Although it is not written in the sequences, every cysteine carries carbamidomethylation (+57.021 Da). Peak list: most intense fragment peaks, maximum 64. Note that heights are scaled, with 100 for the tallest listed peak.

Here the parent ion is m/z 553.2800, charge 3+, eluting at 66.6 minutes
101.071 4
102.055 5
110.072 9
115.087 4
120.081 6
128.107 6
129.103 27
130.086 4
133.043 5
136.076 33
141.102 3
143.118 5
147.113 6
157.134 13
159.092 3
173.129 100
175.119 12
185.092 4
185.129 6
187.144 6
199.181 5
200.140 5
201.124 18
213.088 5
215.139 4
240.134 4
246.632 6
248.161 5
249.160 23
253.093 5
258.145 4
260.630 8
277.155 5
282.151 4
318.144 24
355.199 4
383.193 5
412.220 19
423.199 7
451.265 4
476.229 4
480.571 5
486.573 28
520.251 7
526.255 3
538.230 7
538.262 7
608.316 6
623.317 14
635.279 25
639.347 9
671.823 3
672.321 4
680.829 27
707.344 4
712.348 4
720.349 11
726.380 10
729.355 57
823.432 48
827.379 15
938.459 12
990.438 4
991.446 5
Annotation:
| m/z | ion |
|---|---|
| 110.072 | H immonium |
| 136.076 | Y immonium |
| 173.129 | a2 |
| 175.119 | y1 |
| 185.092 | int(PS) |
| 201.124 | b2 |
| 213.088 | int(PN[+0.9840]) |
| 249.160 | int(YI-CO) |
| 253.093 | int(HD) |
| 277.155 | int(YI) |
| 383.193 | int(IPN[+0.9840]G) |
| 412.220 | y7^2 |
| 423.199 | int(N[+0.9840]GLH) |
| 451.265 | y3 |
| 486.573 | y13^3 |
| 520.251 | int(PN[+0.9840]GLH) |
| 538.262 | y9^2 |
| 623.317 | y11^2 |
| 635.279 | int(PN[+0.9840]GLHD) |
| 639.347 | y5 |
| 671.823 | y12-H2O^2 |
| 672.321 | y12-NH3^2 |
| 680.829 | y12^2 |
| 720.349 | y13-H2O^2 |
| 726.380 | y6 |
| 729.355 | y13^2 |
| 823.432 | y7 |
| 938.459 | y8 |
Candidate: SIPN[+0.9840]GLHDPSSTYIR
Certainty: 99%
Modifications: deamidation on N4 | Formula: C72H112N20O25 | Calculated mass: 1656.8107 Da | Error: +4.5 ppm | Matched intensity: 69% | Organism: Homo sapiens | Residues whose order the peaks leave open: S1-I2, G5-L6, S11-T12, Y13-I14

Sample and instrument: The sample derives from Homo sapiens. Conditions of this sample: strain: K562; material: cytoplasmic fraction; extract: total protein; method: nanoLC-MS/MS Q Exactive Plus, data-dependent. Digested with trypsin. Fragmentation was done with HCD.